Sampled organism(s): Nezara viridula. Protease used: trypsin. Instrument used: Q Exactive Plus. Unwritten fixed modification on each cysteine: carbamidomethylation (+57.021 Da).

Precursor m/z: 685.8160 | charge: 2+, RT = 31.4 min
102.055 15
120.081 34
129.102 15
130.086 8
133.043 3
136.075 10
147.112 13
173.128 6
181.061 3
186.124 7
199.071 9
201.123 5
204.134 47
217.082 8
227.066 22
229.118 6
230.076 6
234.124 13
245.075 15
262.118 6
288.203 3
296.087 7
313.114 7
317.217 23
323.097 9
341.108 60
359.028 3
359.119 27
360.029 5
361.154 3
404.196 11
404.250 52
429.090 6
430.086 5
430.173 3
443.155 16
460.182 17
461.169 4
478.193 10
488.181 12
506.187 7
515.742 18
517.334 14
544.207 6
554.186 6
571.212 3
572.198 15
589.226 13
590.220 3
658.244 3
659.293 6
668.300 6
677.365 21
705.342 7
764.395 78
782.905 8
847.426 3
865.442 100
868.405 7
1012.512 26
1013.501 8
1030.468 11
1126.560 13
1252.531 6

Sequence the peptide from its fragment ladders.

The 2+ precursor ion, m/z 685.8160, has neutral mass 1369.617 Da.

y series, C-terminal residue first, counted from water plus a proton (19.018):
y1 147.112: +128.094 = K
y2 204.134: +57.022 = G
y3 317.217: +113.083 = L/I
y4 404.250: +87.033 = S
y5 517.334: +113.084 = L/I
y6 677.365: +160.031 = C(+57.02)
y7 764.395: +87.030 = S
y8 865.442: +101.047 = T
y9 1012.512: +147.070 = F
y10 1126.560: +114.048 = N
Interval from the last y ion to the full peptide (MH+): 244.06 = a gap that could be D + E

The b ions, taken from the N-terminus, build up from a proton (1.007):
b2 245.075: +244.068 = a gap that could be D + E
b3 359.119: +114.044 = N
b4 506.187: +147.068 = F

Reading, N- to C-terminus: [gap 244.068]NFTSCLSLGK (unresolved stretches are given as masses). Leu and Ile weigh the same, so both are written L.

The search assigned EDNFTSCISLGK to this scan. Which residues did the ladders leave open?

ED weighs 244.070, for the gap of 244.068.
Whole peptide: calculated 1369.618 Da, measured 1369.617.

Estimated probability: 99%
Fragment assignments:
mz,ion
102.055,a1
120.081,imm. F
129.102,y1-H2O
130.086,y1-NH3
133.043,imm. C(cam)
147.112,y1
173.128,internal IS-CO
186.124,y2-H2O
201.123,internal IS
204.134,y2
217.082,a2
227.066,b2-H2O
230.076,internal DN
234.124,internal NF-CO
245.075,b2
262.118,internal NF
317.217,y3
341.108,b3-H2O
359.119,b3
361.154,internal SCI
404.250,y4
478.193,a4
488.181,b4-H2O
506.187,b4
517.334,y5
589.226,b5-H2O
677.365,y6
764.395,y7
847.426,y8-H2O
865.442,y8
1012.512,y9
1126.560,y10